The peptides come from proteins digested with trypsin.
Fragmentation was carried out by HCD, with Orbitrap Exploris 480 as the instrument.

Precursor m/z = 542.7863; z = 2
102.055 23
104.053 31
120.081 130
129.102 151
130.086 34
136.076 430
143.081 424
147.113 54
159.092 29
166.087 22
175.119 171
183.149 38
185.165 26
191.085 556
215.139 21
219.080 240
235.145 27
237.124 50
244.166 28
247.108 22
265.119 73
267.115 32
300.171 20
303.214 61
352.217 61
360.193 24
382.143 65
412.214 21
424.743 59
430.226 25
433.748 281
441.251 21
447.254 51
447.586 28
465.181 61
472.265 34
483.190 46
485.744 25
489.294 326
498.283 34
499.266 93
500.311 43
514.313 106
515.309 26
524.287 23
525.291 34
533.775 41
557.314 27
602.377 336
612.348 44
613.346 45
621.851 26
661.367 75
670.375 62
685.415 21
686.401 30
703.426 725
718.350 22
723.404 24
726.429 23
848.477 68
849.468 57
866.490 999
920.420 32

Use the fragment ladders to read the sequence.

Precursor: m/z 542.7863; charge: 2+; neutral mass: 1083.558 Da.

y ladder, read from the C-terminal end, beginning with water plus a proton (19.018):
y1 175.119: +156.101 = R
y2 303.214: +128.095 = K
y3 489.294: +186.080 = W
y4 602.377: +113.083 = L/I
y5 703.426: +101.049 = T
y6 866.490: +163.064 = Y
Subtract the last y ion from the whole peptide (MH+): 218.08 = possibly A + M(+15.99), or M + S (order not shown)

With a proton (1.007) as the starting point, the b ladder from the N-terminus reads:
b2 219.080: +218.073 = possibly A + M(+15.99), or M + S (order not shown)
b3 382.143: +163.063 = Y
b4 483.190: +101.047 = T

These singly charged ions give only part of the sequence: (218.073 Da)YTLWKR. Any L could be I.

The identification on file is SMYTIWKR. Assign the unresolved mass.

SM weighs 218.073, for the gap of 218.073.
Calculated mass 1083.554 Da; observed 1083.558 Da.

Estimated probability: 99%
Fragment matches: 104.053 [immonium M]; 136.076 [immonium Y]; 159.092 [immonium W]; 175.119 [y1]; 191.085 [a2]; 215.139 [internal TI]; 219.080 [b2]; 237.124 [internal YT-CO]; 247.108 [internal YT-H2O]; 265.119 [internal YT]; 300.171 [internal IW]; 303.214 [y2]; 352.217 [y5++]; 382.143 [b3]; 424.743 [y6-H2O++]; 433.748 [y6++]; 465.181 [b4-H2O]; 472.265 [y3-NH3]; 483.190 [b4]; 489.294 [y3]; 499.266 [y7++]; 533.775 [precursor-H2O++]; 602.377 [y4]; 685.415 [y5-H2O]; 686.401 [y5-NH3]; 703.426 [y5]; 848.477 [y6-H2O]; 849.468 [y6-NH3]; 866.490 [y6]